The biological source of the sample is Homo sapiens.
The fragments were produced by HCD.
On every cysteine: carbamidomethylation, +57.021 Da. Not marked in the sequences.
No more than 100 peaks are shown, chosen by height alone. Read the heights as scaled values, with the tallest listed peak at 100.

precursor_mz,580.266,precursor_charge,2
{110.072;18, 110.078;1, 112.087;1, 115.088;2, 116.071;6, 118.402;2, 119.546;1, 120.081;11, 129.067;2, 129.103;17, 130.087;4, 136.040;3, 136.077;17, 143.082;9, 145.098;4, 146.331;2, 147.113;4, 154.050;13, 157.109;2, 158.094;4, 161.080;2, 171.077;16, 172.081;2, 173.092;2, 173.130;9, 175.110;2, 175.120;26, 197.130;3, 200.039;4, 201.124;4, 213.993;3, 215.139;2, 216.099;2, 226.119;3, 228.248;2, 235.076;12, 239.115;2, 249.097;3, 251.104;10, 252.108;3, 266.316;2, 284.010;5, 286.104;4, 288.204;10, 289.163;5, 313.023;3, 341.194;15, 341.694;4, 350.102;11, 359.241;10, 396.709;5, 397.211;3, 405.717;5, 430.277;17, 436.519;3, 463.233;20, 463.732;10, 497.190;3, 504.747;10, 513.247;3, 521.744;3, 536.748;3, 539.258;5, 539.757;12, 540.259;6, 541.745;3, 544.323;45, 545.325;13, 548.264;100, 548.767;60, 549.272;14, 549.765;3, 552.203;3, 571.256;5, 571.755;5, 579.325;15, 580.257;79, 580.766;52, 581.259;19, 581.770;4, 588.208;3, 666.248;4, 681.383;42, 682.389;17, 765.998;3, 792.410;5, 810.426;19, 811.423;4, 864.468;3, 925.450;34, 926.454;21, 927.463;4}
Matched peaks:
548.26: parent-CH4SO 2+
548.77: parent-CH4SO 2+ isotope
544.32: y5
681.38: y6
925.45: y8
175.12: y1
926.45: y8 isotope
463.23: y8 2+
810.43: y7
110.07: Imm-H
682.39: y6 isotope
430.28: y4
171.08: b2-CH4SO
341.19: y6 2+
549.27: parent-CH4SO 2+ 2nd isotope
545.33: y5 isotope
235.08: b2
350.10: b3
359.24: y3
288.20: y2
463.73: y8 2+ isotope
504.75: y9-CH4SO 2+
143.08: internal AA
396.71: y7-H2O 2+
792.41: y7-H2O
571.26: parent-H2O 2+
405.72: y7 2+
571.76: parent-H2O 2+ isotope
286.10: b3-CH4SO
158.09: y1-NH3
666.25: b6-CH4SO
811.42: y7 isotope
341.69: y6 2+ isotope
927.46: y8 2nd isotope
397.21: y7-H2O 2+ isotope
252.11: internal HN
552.20: b5-CH4SO
536.75: y9 2+
157.11: y1-H2O
172.08: b2-CH4SO isotope
115.09: internal AA-CO
112.09: Imm-R-NH3
Best candidate: SM[Oxidation]DEHNAALR
Certainty: 0.99
Modifications: oxidation on M2
Chemical formula: C45H74N16O18S
Monoisotopic mass: 1158.5088 Da
Cleavages seen: 9 of 9
Protein match: G-protein coupled receptor family C group 5 member B (GPRC5B, Q9NZH0)